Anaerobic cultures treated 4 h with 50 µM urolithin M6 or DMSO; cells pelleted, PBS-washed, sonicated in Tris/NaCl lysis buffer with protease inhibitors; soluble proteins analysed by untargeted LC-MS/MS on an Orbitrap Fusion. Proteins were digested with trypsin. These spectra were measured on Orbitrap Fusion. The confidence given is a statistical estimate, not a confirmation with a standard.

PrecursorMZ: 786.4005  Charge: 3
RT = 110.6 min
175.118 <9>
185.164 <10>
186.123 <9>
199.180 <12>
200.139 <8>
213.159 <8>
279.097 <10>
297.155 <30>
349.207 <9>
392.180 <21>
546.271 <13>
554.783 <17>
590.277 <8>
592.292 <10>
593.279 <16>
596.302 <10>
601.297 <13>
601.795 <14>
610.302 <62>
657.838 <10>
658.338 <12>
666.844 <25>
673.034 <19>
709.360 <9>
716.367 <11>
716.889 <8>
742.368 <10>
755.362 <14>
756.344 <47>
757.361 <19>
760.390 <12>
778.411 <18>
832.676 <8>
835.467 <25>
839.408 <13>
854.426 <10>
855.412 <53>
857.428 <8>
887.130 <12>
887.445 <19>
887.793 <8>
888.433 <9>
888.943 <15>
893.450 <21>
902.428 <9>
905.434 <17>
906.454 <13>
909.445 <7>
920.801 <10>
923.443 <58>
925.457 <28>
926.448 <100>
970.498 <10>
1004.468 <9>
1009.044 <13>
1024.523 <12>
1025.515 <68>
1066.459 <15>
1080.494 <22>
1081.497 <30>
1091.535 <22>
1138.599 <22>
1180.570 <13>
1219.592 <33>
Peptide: YGLGSKDTTPAQIVAVYEN(deam)TTK, 0.85
Modifications: deamidation on N19
Calculated monoisotopic mass: 2356.1798 Da
Mass error: -0.1 ppm
Intensity explained: 55%
Residues whose order the peaks leave open: Y1-T9, P10-A11, E18-N19, T20-K22
Annotated peaks: 926.448 -> y8 | 1025.515 -> y9 | 610.302 -> b12^2 | 923.443 -> b9 | 855.412 -> y7 | 756.344 -> y6 | 1219.592 -> b12 | 297.155 -> PAQ internal | 666.844 -> b13^2 | 1138.599 -> y10 | 1091.535 -> b11 | 392.180 -> VYE internal | 905.434 -> b9-18 | 593.279 -> y5 | 601.795 -> b12-17^2 | 546.271 -> b11^2 | 601.297 -> b12-18^2 | 658.338 -> b13-17^2 | 185.164 -> IV-28 internal | 657.838 -> b13-18^2 | 349.207 -> y3 | 709.360 -> y13-17^2 | 213.159 -> IV internal